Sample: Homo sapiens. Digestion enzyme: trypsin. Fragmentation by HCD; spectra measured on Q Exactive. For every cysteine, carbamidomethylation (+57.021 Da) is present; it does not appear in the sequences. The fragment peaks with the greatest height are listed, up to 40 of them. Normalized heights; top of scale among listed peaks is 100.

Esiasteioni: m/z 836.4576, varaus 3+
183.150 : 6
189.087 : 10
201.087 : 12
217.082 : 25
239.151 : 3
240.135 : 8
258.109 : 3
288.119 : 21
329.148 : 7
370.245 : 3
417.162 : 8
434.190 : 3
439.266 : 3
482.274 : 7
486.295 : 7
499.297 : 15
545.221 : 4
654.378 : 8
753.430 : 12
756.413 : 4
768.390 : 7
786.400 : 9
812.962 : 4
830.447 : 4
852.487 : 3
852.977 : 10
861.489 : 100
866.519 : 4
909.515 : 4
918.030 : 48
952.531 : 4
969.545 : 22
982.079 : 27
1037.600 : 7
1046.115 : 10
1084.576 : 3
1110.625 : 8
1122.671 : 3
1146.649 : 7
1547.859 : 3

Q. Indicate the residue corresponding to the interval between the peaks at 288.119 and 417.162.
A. Difference 129.043, in line with glutamate (E) (residue mass 129.043).

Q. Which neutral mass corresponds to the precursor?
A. In daltons, 2506.351, from (m/z − 1.00728) × 3.

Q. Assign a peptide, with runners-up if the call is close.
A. SEAEQKLPLGTRLDQQTLPLGGR (prob. 99%)

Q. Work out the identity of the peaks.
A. 499.297 [y5] | 969.545 [y9] | 1084.576 [y10 +D] | 756.413 [y14(2+)] | 812.962 [y15(2+) +L] | 861.489 [y16(2+) +P] | 918.030 [y17(2+) +L] | 982.079 [y18(2+) +K] | 1046.115 [y19(2+) +Q] | 1110.625 [y20(2+) +E] | 217.082 [b2 +SE] | 288.119 [b3 +A] | 417.162 [b4 +E] | 545.221 [b5 +Q] | 786.400 [b7 +KL] | 482.274 [y5-NH3] | 852.487 [y16-H2O(2+)] | 852.977 [y16-NH3(2+)] | 909.515 [y17-NH3(2+)] | 1037.600 [y19-NH3(2+)] | 768.390 [b7-H2O] | 189.087 [a2] | 830.447 [p-H2O(3+)] | 201.087 [internal EA] | 258.109 [internal EQ] | 329.148 [internal AEQ] | 370.245 [internal QKL]

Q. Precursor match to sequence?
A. The calculated m/z equals 836.4574; accordingly, the error equals +0.2 ppm.

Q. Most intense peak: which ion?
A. The signal at m/z 861.489 is annotated y16(2+): the last 16 residues (PLGTRLDQQTLPLGGR), charge 2+.

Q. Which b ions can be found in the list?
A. b2, b3, b4, b5 and b7.